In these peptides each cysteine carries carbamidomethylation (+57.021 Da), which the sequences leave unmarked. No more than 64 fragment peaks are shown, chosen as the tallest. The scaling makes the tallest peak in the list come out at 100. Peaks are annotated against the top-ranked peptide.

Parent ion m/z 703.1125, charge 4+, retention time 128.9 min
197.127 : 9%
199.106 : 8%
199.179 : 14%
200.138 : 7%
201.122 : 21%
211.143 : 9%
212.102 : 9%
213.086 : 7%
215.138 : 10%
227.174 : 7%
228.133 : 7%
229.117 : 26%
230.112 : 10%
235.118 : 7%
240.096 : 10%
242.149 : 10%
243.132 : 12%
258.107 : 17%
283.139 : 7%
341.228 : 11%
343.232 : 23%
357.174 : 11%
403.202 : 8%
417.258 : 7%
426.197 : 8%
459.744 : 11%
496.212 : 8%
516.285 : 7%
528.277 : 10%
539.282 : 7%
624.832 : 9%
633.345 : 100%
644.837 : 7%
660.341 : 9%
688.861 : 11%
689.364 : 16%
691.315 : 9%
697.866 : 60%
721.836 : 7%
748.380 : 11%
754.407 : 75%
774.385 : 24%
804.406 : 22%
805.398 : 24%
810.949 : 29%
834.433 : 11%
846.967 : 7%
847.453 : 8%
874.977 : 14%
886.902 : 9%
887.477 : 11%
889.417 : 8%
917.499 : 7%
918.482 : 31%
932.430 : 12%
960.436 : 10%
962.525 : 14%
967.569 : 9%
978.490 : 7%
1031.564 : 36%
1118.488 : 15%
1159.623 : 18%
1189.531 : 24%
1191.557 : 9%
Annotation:
211.143: b2
240.096: EGA-H2O internal
242.149: GAL internal
258.107: EGA internal
426.197: PDNV internal
528.277: y9 2+
539.282: b5
624.832: y11-NH3 2+
633.345: y11 2+
688.861: y12-H2O 2+
689.364: y12-H2O 2+ isotope
697.866: y12 2+
754.407: y13 2+
810.949: y14 2+
874.977: y16 2+
932.430: b8
1118.488: b10
1189.531: b11
Putative peptide: LPDNVTYEEGALIEPLSVGIHACRR
Reliability: strong
Precursor error: -0.7 ppm | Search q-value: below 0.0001 | Source protein: Sorbitol dehydrogenase (SORD, A0A671VAM2) | Precursor neutral mass: 2808.421 Da | Residues the ladder does not order: L1-P2, D3-V5, T6-E8, P15-L16, S17-R25

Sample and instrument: The sample was obtained from Sparus aurata. Recorded for this sample: material: skin mucus; treatment: hypoxia. The digest was prepared with trypsin. The mass spectrometer was Q Exactive.